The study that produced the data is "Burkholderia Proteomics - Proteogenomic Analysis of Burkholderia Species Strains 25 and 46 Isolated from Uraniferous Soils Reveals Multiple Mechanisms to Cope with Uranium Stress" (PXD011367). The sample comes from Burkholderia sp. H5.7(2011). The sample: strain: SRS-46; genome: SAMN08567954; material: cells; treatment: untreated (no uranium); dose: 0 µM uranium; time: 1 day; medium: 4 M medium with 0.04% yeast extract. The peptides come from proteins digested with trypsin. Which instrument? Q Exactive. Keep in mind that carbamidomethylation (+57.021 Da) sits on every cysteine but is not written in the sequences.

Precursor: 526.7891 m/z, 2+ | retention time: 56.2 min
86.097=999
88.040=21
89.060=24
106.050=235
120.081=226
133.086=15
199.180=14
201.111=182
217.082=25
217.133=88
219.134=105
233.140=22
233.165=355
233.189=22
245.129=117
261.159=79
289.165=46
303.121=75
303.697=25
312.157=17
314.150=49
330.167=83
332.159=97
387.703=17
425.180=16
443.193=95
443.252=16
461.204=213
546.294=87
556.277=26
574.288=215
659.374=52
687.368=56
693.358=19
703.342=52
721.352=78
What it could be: {"FIPFSELLS": 0.45, "FLPFSELLS": 0.45}
Leucine and isoleucine cannot be told apart here.
What each peak is, taking the likeliest candidate: 106.050 y1, 219.134 y2, 261.159 b2, 721.352 b6, 88.040 y1-H2O, 443.252 y4-H2O, 703.342 b6-H2O, 233.165 a2, 693.358 a6, 217.082 int SE, 217.133 int PF-CO, 245.129 int PF, 312.157 int SEL-H2O, 314.150 int PFS-H2O, 330.167 int SEL, 332.159 int PFS, 461.204 int PFSE, 574.288 int PFSEL, 687.368 int PFSELL, 86.097 L/I immonium, 120.081 F immonium